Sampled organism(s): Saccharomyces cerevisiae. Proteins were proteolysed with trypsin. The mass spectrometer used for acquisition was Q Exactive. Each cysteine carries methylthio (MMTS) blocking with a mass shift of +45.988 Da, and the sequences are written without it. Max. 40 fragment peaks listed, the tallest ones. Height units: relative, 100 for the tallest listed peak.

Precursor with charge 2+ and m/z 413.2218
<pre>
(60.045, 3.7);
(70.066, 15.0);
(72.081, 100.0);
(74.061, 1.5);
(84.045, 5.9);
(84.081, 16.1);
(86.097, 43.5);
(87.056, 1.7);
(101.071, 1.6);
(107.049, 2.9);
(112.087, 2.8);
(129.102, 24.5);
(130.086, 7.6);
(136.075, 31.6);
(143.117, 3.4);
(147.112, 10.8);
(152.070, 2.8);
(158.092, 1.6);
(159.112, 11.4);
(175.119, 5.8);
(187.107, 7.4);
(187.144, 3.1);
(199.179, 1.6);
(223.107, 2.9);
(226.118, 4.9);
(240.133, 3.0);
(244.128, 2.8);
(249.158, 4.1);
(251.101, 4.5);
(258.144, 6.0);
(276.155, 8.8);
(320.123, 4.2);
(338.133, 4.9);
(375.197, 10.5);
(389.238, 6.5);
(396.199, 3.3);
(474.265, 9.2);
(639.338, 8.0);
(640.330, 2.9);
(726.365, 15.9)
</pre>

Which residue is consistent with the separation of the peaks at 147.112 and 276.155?
With a residue mass of 129.043, glutamate (E) matches the gap of 129.043.

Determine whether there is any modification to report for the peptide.
No, nothing to report.

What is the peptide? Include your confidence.
VSSYIEK [high, 99%]

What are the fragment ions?
y1 = 147.112; y2 = 276.155; y3 = 389.238; y5 = 639.338; y6 = 726.365; b2 = 187.107; y1-H2O = 129.102; y1-NH3 = 130.086; y2-H2O = 258.144; a2 = 159.112; int(SY-CO) = 223.107; int(SY) = 251.101; int(SSY-H2O) = 320.123; int(SSY) = 338.133; Imm-S = 60.045; Imm-V = 72.081; Imm-E-H2O = 84.045; Imm-K-NH3 = 84.081; Imm-L/I = 86.097; Imm-Y = 136.075